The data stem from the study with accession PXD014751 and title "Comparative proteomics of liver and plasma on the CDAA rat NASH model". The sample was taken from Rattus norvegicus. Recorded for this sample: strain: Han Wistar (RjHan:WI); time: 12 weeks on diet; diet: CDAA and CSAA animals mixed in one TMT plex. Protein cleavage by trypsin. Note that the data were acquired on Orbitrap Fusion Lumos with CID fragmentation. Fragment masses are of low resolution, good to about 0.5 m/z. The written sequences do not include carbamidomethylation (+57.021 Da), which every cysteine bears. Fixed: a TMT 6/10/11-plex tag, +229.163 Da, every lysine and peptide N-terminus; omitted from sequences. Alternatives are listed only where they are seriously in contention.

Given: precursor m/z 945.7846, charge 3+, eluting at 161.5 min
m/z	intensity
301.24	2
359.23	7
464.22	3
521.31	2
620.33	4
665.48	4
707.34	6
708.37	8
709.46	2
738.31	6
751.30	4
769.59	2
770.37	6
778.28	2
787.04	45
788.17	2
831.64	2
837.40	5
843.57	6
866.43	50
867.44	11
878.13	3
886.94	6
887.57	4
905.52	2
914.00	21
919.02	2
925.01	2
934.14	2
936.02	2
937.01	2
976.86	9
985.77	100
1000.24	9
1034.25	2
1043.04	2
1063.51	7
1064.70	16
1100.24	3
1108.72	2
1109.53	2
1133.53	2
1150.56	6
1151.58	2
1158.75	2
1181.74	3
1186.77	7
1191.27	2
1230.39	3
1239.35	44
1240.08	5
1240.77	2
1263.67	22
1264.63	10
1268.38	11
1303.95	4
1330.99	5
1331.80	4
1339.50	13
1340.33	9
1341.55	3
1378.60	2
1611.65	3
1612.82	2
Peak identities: y17++ = 985.77, b6 = 866.43, b12++ = 787.04, b20++ = 1239.35, y11 = 1263.67, b17++ = 1064.70, y22++ = 1268.38, b6 13C = 867.44, y11 13C = 1264.63, y17-NH3++ or y17-H2O++ = 976.86, b16++ = 1000.24, y6 = 708.37, y21++ = 1186.77, y3 = 359.23, y9 = 1063.51, b14++ = 886.94, y10 = 1150.56, b13++ = 843.57, b22++ = 1330.99, y7 = 837.40, b10++ = 665.48, b5 = 751.30, b19++ = 1181.74, b2 = 464.22, y19++ = 1108.72, y12 = 1378.60, y6 13C = 709.46, b1 = 301.24, b3 = 521.31, y10 13C = 1151.58
First choice: AYGVMDSGYRQDLSPEEAYDLAR
P(correct): 99%
PTMs: only the fixed ones
Formula: C120[13C]4H188N31[15N]O42S
Explained intensity: 76%
Bond coverage: 16 of 22
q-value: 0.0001
Source protein: Proteasome subunit beta type-8 (Psmb8, P28064)
Protein positions: 207-229
Taxon: Rattus norvegicus
Peptide ends: one end was not made by the enzyme
Order taken from the database: S7-R10, P15-E16, A18-Y19, L21-A22